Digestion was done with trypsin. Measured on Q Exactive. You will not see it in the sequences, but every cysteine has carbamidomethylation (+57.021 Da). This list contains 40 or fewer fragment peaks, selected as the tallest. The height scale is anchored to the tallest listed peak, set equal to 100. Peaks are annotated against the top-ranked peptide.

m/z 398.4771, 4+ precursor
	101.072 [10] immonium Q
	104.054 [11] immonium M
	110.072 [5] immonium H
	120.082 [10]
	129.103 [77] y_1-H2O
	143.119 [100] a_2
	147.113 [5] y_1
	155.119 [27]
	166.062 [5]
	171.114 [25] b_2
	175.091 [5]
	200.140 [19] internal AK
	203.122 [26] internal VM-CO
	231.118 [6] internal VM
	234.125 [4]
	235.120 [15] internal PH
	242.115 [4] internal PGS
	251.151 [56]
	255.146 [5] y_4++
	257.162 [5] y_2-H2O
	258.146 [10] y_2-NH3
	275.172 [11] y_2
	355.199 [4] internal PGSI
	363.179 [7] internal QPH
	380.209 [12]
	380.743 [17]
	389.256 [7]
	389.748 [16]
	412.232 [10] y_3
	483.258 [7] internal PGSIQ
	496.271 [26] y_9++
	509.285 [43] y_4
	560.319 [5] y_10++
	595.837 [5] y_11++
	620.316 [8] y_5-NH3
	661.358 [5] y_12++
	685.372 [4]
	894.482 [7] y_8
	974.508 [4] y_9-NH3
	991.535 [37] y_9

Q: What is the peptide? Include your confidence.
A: GLVMAKPGSIQPHQK
Conf.: 99%
Alternative assignments: n/a

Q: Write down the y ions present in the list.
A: y1, y2, y3, y4, y8, y9, y10, y11 and y12.